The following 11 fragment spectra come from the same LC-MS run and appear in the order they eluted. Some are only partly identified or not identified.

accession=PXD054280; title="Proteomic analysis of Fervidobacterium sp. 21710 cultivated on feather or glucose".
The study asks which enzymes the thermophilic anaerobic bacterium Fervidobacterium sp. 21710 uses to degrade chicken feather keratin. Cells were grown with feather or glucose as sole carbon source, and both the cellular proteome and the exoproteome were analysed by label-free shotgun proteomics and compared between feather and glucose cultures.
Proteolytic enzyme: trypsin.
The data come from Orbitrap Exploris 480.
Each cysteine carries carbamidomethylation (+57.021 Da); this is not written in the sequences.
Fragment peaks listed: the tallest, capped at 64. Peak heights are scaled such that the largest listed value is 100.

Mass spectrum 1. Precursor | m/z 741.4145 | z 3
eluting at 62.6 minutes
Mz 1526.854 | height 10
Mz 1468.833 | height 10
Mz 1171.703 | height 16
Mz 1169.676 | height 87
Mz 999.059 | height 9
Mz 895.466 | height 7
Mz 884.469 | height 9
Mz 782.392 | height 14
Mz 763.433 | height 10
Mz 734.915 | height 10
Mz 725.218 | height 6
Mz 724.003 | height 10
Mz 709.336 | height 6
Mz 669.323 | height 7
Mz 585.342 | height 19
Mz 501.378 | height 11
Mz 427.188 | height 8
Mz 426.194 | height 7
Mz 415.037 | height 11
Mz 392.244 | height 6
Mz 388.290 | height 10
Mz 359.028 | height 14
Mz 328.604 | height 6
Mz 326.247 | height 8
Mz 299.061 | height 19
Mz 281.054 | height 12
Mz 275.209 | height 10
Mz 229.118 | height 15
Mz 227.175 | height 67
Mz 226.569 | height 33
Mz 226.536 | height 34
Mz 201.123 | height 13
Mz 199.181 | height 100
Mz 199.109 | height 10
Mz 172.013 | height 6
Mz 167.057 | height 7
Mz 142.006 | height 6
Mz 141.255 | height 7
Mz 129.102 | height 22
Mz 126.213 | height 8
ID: IIVEGANGPTTPEAEEILIKK
Probability correct: 0.90
Modified residues: none | Precursor error: +0.5 ppm | Measured neutral mass: 2221.222 Da
Marked peaks: {"275.209": "y2", "388.290": "y3", "501.378": "y4", "1169.676": "y10", "585.342": "y10^2+", "1468.833": "y13", "734.915": "y13^2+", "763.433": "y14^2+", "884.469": "y17^2+", "227.175": "b2", "326.247": "b3", "129.102": "y1-H2O", "199.181": "a2", "199.109": "int PT", "201.123": "int VE-CO", "229.118": "int VE"}

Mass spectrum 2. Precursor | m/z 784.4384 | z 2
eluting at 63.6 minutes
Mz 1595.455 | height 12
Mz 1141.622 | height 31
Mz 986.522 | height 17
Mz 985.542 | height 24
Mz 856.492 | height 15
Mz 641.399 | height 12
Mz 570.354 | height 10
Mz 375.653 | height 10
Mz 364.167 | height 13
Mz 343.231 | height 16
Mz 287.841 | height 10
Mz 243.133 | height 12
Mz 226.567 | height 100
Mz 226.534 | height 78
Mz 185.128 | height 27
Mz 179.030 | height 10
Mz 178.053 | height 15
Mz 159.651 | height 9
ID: LAIEGVESQAGGLPVK
Probability correct: 0.90
Modified residues: none | Precursor error: +0.3 ppm | Measured neutral mass: 1566.862 Da
Marked peaks: {"343.231": "y3", "570.354": "y6", "641.399": "y7", "856.492": "y9", "985.542": "y10", "1141.622": "y12", "185.128": "b2"}

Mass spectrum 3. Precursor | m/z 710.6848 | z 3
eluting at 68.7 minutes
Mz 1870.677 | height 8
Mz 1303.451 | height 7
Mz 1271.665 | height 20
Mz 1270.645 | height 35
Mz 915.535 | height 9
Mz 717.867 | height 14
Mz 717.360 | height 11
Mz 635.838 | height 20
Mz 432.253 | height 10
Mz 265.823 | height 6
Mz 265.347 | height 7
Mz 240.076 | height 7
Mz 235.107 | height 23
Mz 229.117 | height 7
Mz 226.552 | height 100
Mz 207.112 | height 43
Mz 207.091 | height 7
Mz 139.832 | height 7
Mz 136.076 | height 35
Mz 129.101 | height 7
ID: AYEVYAYPEEIEQLREK
Probability correct: 0.90
Modified residues: none | Precursor error: +0.4 ppm | Measured neutral mass: 2129.033 Da
Marked peaks: {"432.253": "y3", "915.535": "y7", "1270.645": "y10", "635.838": "y10^2+", "717.360": "y11^2+", "235.107": "b2", "129.101": "y1-H2O", "207.112": "a2", "229.117": "int EV", "136.076": "immonium Y", "717.867": "y11^2+ M+1"}

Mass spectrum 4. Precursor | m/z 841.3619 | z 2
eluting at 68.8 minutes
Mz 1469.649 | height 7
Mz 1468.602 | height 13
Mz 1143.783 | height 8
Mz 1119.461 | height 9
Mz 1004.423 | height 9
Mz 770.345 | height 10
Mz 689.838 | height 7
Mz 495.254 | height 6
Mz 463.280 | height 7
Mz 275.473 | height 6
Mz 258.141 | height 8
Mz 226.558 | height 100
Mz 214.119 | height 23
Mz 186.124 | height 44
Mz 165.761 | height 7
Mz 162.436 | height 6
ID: NVADYDSFMGSGGSFK
Probability correct: 0.90
Modified residues: none | Precursor error: +0.2 ppm | Measured neutral mass: 1680.709 Da
Marked peaks: {"495.254": "y5", "770.345": "y8", "1119.461": "y11", "1468.602": "y14", "214.119": "b2", "186.124": "a2"}

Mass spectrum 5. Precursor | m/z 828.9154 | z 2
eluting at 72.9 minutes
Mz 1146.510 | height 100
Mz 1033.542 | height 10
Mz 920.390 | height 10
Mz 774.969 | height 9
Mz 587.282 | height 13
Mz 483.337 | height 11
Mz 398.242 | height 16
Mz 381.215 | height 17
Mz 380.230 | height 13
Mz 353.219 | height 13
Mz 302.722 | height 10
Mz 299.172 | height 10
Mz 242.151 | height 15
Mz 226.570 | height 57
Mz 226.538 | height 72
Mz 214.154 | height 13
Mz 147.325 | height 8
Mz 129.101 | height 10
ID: QLGVIPEGFEPDEAR
Probability correct: 0.45
Runners-up: QIGVIPEGFEPDEAR (confidence 0.45)
The I/L forms fit the peaks equally well.
Measured neutral mass: 1655.816 Da
Marked peaks (first sequence): {"587.282": "y5", "1146.510": "y10", "242.151": "b2", "299.172": "b3", "398.242": "b4", "380.230": "b4-H2O", "381.215": "b4-NH3", "214.154": "a2"}

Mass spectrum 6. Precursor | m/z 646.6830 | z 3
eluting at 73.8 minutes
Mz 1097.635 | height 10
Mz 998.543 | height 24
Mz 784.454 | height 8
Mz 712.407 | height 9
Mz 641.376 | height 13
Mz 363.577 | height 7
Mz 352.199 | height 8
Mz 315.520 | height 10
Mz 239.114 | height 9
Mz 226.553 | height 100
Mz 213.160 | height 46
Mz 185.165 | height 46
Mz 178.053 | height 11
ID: VLIVDGDEVSQAAPHIFK
Probability correct: 0.60
Runners-up: anything else (confidence 0.40)
Measured neutral mass: 1937.027 Da
Marked peaks: {"641.376": "y5", "712.407": "y6", "998.543": "y9", "213.160": "b2", "185.165": "a2"}

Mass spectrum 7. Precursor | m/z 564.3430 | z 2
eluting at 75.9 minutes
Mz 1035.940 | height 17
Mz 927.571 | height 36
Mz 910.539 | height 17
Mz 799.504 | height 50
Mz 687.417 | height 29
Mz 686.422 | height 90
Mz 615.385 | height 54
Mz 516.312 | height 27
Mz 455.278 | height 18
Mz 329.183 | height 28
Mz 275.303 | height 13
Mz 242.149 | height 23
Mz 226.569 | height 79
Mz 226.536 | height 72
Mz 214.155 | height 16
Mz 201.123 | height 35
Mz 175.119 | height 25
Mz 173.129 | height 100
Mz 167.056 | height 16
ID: SIQLAVLIDR
Probability correct: 0.99
Modified residues: none | Precursor error: +0.4 ppm | Measured neutral mass: 1126.671 Da
Marked peaks: {"175.119": "y1", "516.312": "y4", "615.385": "y5", "686.422": "y6", "799.504": "y7", "927.571": "y8", "201.123": "b2", "329.183": "b3", "910.539": "y8-NH3", "455.278": "y8-H2O^2+", "173.129": "a2", "214.155": "int IQ-CO", "242.149": "int IQ"}

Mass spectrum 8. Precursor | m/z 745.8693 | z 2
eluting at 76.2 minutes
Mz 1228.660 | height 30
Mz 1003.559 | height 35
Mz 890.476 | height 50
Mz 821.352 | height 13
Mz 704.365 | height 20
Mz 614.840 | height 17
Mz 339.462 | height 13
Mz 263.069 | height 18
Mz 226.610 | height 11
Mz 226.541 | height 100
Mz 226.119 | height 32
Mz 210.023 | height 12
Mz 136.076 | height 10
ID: M(ox)DPQLSVWTEIR
Probability correct: 0.90
Modified residues: oxidation on M1 | Precursor error: +0.4 ppm | Measured neutral mass: 1489.724 Da
Marked peaks: {"704.365": "y5", "890.476": "y7", "1003.559": "y8", "1228.660": "y10", "614.840": "y10^2+", "263.069": "b2", "226.119": "int PQ"}

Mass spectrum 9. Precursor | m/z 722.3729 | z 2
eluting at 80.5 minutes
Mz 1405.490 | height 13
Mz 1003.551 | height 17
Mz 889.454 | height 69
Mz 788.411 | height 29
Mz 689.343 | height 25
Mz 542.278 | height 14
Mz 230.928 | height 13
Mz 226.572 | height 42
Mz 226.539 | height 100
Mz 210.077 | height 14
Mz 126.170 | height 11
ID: VNNNLTVFFGYR
Probability correct: 0.90
Modified residues: none | Precursor error: +0.4 ppm | Measured neutral mass: 1442.731 Da
Marked peaks: {"542.278": "y4", "689.343": "y5", "788.411": "y6", "889.454": "y7"}

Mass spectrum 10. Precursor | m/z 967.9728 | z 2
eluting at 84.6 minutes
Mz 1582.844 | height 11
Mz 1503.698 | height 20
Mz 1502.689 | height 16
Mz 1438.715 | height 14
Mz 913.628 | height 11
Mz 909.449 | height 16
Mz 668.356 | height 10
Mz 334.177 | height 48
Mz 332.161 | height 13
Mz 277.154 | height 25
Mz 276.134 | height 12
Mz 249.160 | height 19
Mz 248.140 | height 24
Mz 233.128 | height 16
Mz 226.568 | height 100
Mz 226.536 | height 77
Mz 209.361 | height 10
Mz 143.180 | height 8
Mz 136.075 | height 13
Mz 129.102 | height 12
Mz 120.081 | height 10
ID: IYGVPYAFDGPALM(ox)YNK
Probability correct: 0.90
Modified residues: oxidation on M14 | Precursor error: +1.4 ppm | Measured neutral mass: 1933.931 Da
Marked peaks: {"909.449": "y8", "1502.689": "y13", "277.154": "b2", "334.177": "b3", "129.102": "y1-H2O", "249.160": "a2", "332.161": "int PYA", "120.081": "immonium F", "136.075": "immonium Y", "1503.698": "y13 M+1"}

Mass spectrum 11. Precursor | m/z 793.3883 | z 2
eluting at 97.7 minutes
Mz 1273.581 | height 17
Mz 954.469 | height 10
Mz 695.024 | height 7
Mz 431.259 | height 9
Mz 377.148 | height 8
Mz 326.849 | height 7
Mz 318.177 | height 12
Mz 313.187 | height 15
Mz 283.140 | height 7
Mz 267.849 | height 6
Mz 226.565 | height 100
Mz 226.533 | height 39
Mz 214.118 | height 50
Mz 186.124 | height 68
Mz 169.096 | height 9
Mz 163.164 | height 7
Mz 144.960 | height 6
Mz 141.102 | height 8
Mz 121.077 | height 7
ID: NVVSTMFNDFINGK
Probability correct: 0.90
Modified residues: none | Precursor error: +0.9 ppm | Measured neutral mass: 1584.762 Da
Marked peaks: {"318.177": "y3", "431.259": "y4", "954.469": "y8", "1273.581": "y11", "214.118": "b2", "313.187": "b3", "186.124": "a2", "377.148": "int FND"}